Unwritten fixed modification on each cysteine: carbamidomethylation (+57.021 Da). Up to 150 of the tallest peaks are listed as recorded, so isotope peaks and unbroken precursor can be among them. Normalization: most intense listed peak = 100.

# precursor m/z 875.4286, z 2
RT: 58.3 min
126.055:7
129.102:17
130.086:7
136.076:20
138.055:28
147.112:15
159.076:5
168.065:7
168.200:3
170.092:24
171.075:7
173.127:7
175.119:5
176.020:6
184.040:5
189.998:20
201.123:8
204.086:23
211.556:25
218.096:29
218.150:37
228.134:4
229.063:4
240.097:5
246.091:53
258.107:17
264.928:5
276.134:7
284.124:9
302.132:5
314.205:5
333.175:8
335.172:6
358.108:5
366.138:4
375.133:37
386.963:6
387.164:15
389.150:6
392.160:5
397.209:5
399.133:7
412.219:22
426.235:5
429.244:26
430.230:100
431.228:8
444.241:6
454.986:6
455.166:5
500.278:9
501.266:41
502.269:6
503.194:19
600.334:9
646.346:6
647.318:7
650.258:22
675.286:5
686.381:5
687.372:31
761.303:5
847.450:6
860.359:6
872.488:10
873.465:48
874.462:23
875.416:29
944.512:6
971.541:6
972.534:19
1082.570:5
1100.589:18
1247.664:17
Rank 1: NMEQFQVSVSVAPN(+0.98)AK (0.99)
Modified residues: deamidation on N14; Calculated monoisotopic mass: 1748.8403 Da; Mass error: +1.3 ppm; Share of listed intensity explained: 62%; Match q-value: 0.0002; Source protein: Inter-alpha-trypsin inhibitor heavy chain H4 (ITIH4, Q14624); Protein positions: 124-139; Taxon: Homo sapiens; Observed mass: 1748.843 Da
Peak assignments:
y1-18 129.102
y1-17 130.086
y1 147.112
y2-17 201.123
a2 218.096
y2 218.150
int. QV 228.134
b2-17 229.063
int. EQ-18 240.097
b2 246.091
int. EQ 258.107
int. QF 276.134
int. APN(+0.98) 284.124
y3 333.175
b3-17 358.108
b3 375.133
int. MEQ 389.150
y4-18 412.219
y4 430.230
y5 501.266
y5 13C 502.269
b4 503.194
y6 600.334
b5 650.258
y7 687.372
b7-17 860.359
y9 873.465
y9 13C 874.462
y10 972.534
y11 1100.589
y12 1247.664

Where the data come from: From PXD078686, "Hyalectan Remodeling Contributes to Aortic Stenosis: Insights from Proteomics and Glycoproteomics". The analysed material came from Homo sapiens. Conditions of this sample: material: aortic valve leaflet; extract: 4 M guanidine hydrochloride extract (core matrisome), deglycosylated. Proteins were digested with trypsin. The measurements used Q Exactive HF as the mass spectrometer and HCD for fragmentation.